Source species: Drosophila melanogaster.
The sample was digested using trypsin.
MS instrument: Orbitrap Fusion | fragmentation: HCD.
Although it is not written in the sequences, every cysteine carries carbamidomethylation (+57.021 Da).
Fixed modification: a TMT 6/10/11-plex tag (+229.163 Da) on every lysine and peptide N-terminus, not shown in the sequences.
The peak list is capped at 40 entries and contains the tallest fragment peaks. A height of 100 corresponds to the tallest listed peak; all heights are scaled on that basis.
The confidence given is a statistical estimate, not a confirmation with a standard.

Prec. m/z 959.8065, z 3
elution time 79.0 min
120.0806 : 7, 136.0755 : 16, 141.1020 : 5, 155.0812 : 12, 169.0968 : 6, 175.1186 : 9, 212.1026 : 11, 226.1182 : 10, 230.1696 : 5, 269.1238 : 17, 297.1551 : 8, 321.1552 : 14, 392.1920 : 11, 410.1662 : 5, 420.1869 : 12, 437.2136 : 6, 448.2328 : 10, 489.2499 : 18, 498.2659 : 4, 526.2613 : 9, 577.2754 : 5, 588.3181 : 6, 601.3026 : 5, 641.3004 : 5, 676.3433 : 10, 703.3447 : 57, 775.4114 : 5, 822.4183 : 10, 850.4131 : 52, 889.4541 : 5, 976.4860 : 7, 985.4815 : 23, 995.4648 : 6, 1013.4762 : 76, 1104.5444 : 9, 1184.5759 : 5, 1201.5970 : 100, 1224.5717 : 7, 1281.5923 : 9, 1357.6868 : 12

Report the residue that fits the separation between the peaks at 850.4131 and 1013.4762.
The spacing of 163.0631 matches tyrosine (Y), whose residue mass is 163.0633.

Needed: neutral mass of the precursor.
2876.398 Da, i.e. (m/z − 1.00728) × 3.

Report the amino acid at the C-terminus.
The residue is arginine (R).

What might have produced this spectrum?
  SGDVDFYPNGPAAGVPGASNVVEAAMR (confidence 99%)

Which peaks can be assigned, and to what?
- y12, 1201.5970
- b7, 1013.4762
- b5, 703.3447
- b6, 850.4131
- a7, 985.4815
- b3, 489.2499
- int(PNG), 269.1238
- Imm-Y, 136.0755
- y14, 1357.6868
- int(GP), 155.0812
- int(PN), 212.1026
- y4, 448.2328
- y6, 676.3433
- int(GPA), 226.1182
- a6, 822.4183
- b10, 1281.5923
- y1, 175.1186
- y11, 1104.5444
- int(PGASNV), 526.2613
- int(GPAA), 297.1551
- y9, 976.4860
- Imm-F, 120.0806
- b9, 1224.5717
- int(PA), 169.0968
- int(PNGPA), 437.2136
- b4, 588.3181
- b7-H2O, 995.4648
- y5, 577.2754
- int(PA-CO), 141.1020
- y12-NH3, 1184.5759
- whole tag, 230.1696
- y12 2+, 601.3026
- y7, 775.4114
- y8, 889.4541

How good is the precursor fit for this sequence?
We calculate m/z 959.8061, so the error is +0.4 ppm.

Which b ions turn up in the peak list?
b3, b4, b5, b6, b7, b9 and b10.

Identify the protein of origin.
Vitellogenin-1 (Yp1, P02843), residues 322 to 348.